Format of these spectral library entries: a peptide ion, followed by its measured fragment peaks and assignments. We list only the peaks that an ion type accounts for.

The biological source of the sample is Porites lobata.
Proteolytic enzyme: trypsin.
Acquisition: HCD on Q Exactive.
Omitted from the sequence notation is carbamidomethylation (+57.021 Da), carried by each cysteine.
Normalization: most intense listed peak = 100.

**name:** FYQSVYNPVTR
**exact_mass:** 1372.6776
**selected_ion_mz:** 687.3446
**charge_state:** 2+
|MZ|relative abundance|Ion|
|:-:|:-:|:-:|
|101.07|51|Imm-Q|
|120.08|65|Imm-F|
|136.08|86|Imm-Y|
|158.09|6|y1-NH3|
|175.12|16|y1|
|198.09|14|internal QS-H2O|
|201.12|4|internal VT|
|216.10|11|internal QS|
|276.17|9|y2|
|278.11|8|internal YN|
|283.14|88|a2|
|292.13|20|internal YQ|
|297.16|9|internal QSV-H2O|
|311.14|28|b2|
|315.17|4|internal QSV|
|439.20|16|b3|
|455.26|8|y4-NH3|
|472.29|50|y4|
|508.22|11|b4-H2O|
|523.27|43|y9-H2O^2+|
|569.31|4|y5-NH3|
|586.33|28|y5|
|607.29|4|b5-H2O|
|749.39|100|y6|
|848.46|32|y7|
|935.49|84|y8|
|1045.54|5|y9-H2O|
|1046.53|13|y9-NH3|
|1063.55|41|y9|
$$$$
Estimated confidence: 99%

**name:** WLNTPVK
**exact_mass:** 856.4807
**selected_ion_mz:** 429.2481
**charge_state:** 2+
|MZ|relative abundance|Ion|
|:-:|:-:|:-:|
|70.07|38|Imm-P|
|72.08|27|Imm-V|
|74.06|6|Imm-T|
|84.08|15|Imm-K-NH3|
|86.10|100|Imm-L/I|
|87.06|5|Imm-N|
|129.10|27|y1-H2O|
|130.09|23|y1-NH3|
|147.11|48|y1|
|159.09|90|Imm-W|
|169.13|12|internal PV-CO|
|197.13|11|internal PV|
|216.10|3|internal NT|
|228.13|3|internal LN|
|246.18|5|y2|
|272.18|48|a2|
|298.18|5|internal TPV|
|300.17|7|b2|
|325.22|2|y3-H2O|
|343.23|43|y3|
|412.22|8|internal NTPV|
|420.73|33|precursor-NH3^2+|
|444.28|11|y4|
|498.23|10|b4-NH3|
|540.31|6|y5-H2O|
|541.30|5|y5-NH3|
|558.32|35|y5|
|671.41|39|y6|
$$$$
Estimated confidence: 99%

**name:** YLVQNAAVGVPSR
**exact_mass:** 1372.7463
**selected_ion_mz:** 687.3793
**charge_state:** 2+
|MZ|relative abundance|Ion|
|:-:|:-:|:-:|
|101.07|14|Imm-Q|
|136.08|66|Imm-Y|
|175.12|28|y1|
|185.16|63|internal LV-CO|
|197.13|10|internal VP|
|213.16|42|internal LV|
|228.13|31|internal VQ|
|242.15|19|internal AAV|
|243.11|9|internal QN|
|249.16|90|a2|
|277.15|100|b2|
|341.22|8|internal LVQ|
|342.18|15|y3-NH3|
|359.20|85|y3|
|376.22|11|b3|
|458.27|9|y4|
|490.77|14|y10-H2O^2+|
|515.29|66|y5|
|614.36|38|y6|
|685.40|58|y7|
|756.44|32|y8|
|870.48|63|y9|
|981.51|15|y10-NH3|
|998.54|48|y10|
|1097.61|35|y11|
$$$$
Estimated confidence: 99%